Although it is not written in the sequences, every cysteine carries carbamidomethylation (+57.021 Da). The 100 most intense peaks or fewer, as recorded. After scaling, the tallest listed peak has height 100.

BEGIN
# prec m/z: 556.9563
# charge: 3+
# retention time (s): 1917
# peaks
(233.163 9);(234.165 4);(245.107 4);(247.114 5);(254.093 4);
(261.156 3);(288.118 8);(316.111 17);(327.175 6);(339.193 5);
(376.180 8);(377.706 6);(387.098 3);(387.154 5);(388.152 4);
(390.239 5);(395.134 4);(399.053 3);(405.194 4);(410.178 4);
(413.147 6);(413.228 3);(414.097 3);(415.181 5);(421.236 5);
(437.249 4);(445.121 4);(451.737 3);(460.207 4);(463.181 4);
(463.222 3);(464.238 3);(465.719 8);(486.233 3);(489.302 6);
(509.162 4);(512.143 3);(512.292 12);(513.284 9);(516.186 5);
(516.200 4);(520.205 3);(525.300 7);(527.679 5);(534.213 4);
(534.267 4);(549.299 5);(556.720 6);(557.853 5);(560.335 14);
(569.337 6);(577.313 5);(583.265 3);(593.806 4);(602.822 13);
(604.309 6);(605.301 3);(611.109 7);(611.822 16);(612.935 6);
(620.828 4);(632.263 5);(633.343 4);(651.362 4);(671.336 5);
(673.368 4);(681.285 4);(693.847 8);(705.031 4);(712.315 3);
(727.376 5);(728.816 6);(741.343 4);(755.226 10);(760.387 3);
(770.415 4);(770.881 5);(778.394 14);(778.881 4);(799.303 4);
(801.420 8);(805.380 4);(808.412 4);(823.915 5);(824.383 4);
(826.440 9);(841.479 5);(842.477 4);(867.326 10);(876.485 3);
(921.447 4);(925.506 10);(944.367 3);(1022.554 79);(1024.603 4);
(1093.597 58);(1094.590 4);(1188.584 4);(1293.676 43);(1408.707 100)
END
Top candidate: LFDAEAPVEHAVSVGK, 99%
Theoretical neutral mass: 1667.8519 Da | Error: -2.9 ppm | Matched intensity: 51% | Bonds covered: 11 of 15 | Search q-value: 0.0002 | Precursor neutral mass: 1667.847 Da
Peak annotations: 233.163 [a2]; 261.156 [b2]; 316.111 [internal DAE]; 376.180 [b3]; 390.239 [y4]; 463.181 [internal FDAE]; 489.302 [y5]; 534.267 [internal PVEHA]; 560.335 [y6]; 602.822 [y12-H2O++]; 611.822 [y12++]; 778.394 [y15++]; 826.440 [y8]; 925.506 [y9]; 1022.554 [y10]; 1093.597 [y11]; 1293.676 [y13]; 1408.707 [y14]

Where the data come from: Species sampled: Caulobacter vibrioides NA1000. Recorded for this sample: strain: NA1000; medium: PYE. enzyme=trypsin. Spectra were acquired on timsTOF Pro.